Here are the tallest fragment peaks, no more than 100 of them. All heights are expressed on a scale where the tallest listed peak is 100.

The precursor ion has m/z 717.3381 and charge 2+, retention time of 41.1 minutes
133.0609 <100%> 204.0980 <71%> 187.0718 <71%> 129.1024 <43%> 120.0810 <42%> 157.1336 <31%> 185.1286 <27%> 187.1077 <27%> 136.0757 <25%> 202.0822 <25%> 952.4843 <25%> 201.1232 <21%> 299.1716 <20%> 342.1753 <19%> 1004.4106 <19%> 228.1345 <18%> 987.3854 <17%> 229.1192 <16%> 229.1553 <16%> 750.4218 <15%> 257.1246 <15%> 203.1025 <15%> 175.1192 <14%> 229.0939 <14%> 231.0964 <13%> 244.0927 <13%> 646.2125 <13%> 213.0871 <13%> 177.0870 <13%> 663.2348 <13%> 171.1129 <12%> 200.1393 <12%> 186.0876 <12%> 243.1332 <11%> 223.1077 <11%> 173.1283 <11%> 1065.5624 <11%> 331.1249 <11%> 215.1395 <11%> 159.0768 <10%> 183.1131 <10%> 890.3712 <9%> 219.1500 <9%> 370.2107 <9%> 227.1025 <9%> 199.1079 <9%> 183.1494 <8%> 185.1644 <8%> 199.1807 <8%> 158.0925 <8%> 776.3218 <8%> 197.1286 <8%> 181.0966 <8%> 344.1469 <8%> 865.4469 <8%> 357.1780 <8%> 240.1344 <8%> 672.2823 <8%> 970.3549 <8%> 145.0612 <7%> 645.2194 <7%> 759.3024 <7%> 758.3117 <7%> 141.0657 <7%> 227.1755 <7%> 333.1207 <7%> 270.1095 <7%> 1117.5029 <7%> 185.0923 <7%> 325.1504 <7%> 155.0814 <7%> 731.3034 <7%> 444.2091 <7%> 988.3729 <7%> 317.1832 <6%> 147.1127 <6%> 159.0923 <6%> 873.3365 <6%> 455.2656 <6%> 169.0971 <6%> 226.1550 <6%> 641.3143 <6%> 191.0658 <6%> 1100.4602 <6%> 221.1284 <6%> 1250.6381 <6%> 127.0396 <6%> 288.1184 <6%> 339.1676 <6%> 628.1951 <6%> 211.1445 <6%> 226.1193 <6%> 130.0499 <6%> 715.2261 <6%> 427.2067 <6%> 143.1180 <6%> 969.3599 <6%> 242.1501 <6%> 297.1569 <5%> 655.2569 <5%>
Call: SGGMSNELNNIIAN - firm, 99%
Mods: none
Molecular formula: C57H96N18O23S
Precursor error: +0.0 ppm
Bonds covered: 10 of 13
Precursor neutral mass: 1432.662 Da
Peptide ends: one end was not made by the enzyme
Residues the ladder does not order: S1-G2, S5-E7
Interpreted peaks:
133.0609  y1+
204.0980  y2+
317.1832  y3+
145.0612  b2+
202.0822  b3+
333.1207  b4+
663.2348  b7+
776.3218  b8+
890.3712  b9+
1004.4106  b10+
1117.5029  b11+
186.0876  y2-H2O+
187.0718  y2-NH3+
299.1716  y3-H2O+
641.3143  y6-NH3+
645.2194  b7-H2O+
646.2125  b7-NH3+
758.3117  b8-H2O+
759.3024  b8-NH3+
873.3365  b9-NH3+
987.3854  b10-NH3+
1100.4602  b11-NH3+
331.1249  internal SNE
339.1676  internal NEL-H2O
342.1753  internal LNN
357.1780  internal NEL
444.2091  internal SNEL

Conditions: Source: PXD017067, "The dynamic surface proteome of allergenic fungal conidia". Sample conditions: organism: Alternaria alternata; material: resting conidia. The proteins underwent trypsin digestion. Measurements were performed with Q Exactive as the instrument.